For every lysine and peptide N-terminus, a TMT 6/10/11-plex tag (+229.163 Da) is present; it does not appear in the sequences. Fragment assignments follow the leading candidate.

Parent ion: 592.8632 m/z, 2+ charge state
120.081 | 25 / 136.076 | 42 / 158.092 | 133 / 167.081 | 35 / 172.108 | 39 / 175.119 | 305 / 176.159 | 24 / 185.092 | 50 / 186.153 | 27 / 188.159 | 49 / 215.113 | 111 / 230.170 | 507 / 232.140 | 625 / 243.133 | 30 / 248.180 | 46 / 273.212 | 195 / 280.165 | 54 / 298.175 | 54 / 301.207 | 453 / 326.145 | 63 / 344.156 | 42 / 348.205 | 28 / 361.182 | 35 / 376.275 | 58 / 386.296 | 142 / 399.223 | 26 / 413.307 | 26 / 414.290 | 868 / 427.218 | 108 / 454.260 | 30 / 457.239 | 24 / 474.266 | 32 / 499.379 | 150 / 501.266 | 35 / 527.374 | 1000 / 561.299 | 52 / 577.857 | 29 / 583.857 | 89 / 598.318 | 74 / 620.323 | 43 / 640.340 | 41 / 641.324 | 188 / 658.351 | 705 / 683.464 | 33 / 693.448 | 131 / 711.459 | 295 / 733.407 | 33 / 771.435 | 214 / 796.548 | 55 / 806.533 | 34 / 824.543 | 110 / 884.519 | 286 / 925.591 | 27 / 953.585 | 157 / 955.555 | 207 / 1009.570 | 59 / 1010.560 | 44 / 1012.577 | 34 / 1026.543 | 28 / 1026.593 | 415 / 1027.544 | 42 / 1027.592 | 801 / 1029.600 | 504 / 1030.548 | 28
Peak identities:
175.119  y1
232.140  y2
361.182  y3
474.266  y4
561.299  y5
658.351  y6
771.435  y7
884.519  y8
301.207  b1
414.290  b2
527.374  b3
711.459  b5
824.543  b6
953.585  b7
158.092  y1-NH3
215.113  y2-NH3
344.156  y3-NH3
457.239  y4-NH3
640.340  y6-H2O
641.324  y6-NH3
693.448  b5-H2O
806.533  b6-H2O
273.212  a1
386.296  a2
499.379  a3
683.464  a5
796.548  a6
925.591  a7
583.857  precursor-H2O 2+
167.081  int PS-H2O
185.092  int PS
243.133  int LE
280.165  int IPS-H2O
298.175  int IPS
427.218  int PSLE
230.170  intact tag
Proposed peptide: ALIPSLEGR (confident)
Elemental formula: C50[13C]4H94N13[15N]O15
Error: -0.8 ppm
Backbone bonds with an ion: 8 of 8
From protein: DNA-directed RNA polymerase II subunit Rpb4 (Polr2D, Q9VEA5)
Location: 110-118
Species: Drosophila melanogaster
Residues the ladder does not order: none

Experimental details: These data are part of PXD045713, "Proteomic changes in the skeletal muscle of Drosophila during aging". The sample was prepared from Drosophila melanogaster. The sample: run type: fraction series; strain: w1118; material: thorax (skeletal muscle), male; mixed conditions: age 1 week and 8 weeks; fraction: 2. The protease here was trypsin. The instrument in this experiment was Orbitrap Fusion; ions were fragmented by HCD.